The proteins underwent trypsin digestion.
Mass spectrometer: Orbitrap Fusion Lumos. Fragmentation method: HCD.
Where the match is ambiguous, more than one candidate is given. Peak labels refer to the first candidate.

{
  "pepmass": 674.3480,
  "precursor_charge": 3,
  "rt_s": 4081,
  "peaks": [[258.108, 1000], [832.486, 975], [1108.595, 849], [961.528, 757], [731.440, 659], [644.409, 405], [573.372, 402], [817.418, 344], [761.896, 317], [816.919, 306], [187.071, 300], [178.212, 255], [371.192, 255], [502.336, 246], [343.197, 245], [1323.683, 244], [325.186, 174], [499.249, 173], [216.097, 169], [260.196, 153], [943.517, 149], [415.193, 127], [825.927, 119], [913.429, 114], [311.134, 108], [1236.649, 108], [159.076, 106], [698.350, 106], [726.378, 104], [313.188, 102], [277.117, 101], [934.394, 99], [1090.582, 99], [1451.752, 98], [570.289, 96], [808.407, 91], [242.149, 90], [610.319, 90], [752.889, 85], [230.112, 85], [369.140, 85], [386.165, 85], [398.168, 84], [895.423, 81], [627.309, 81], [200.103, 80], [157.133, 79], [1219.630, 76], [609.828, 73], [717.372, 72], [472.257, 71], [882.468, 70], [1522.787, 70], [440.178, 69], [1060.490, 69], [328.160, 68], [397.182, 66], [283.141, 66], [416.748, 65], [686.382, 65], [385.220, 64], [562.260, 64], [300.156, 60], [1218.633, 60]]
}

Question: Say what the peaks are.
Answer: y2+ (260.196), y3+ (502.336), y4+ (573.372), y5+ (644.409), y6+ (731.440), y7+ (832.486), y7++ (416.748), y8+ (961.528), y9+ (1108.595), y10+ (1236.649), y11+ (1323.683), y13+ (1451.752), y13++ (726.378), y14+ (1522.787), y14++ (761.896), y15++ (825.927), y16++ (882.468), b2+ (187.071), b3+ (258.108), b4+ (371.192), b5+ (499.249), b6+ (570.289), b7+ (627.309), b8+ (698.350), b10+ (913.429), y8-H2O+ (943.517), y8-H2O++ (472.257), y9-H2O+ (1090.582), y10-H2O+ (1218.633), y10-NH3+ (1219.630), y10-H2O++ (609.828), y10-NH3++ (610.319), y13-H2O++ (717.372), y14-H2O++ (752.889), y15-H2O++ (816.919), y15-NH3++ (817.418), b10-H2O+ (895.423), a2+ (159.076), a3+ (230.112), a4+ (343.197), int(QA) (200.103), int(SQ) (216.097), int(LQ) (242.149), int(FE) (277.117), int(DAL) (300.156), int(ALQ) (313.188), int(QAGA) (328.160), int(AAK[GG]) (385.220)

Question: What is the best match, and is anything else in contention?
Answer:
- ADALQAGASQFETSAAK[GG]LK (prob. 0.99)

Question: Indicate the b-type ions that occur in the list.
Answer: b2, b3, b4, b5, b6, b7, b8 and b10.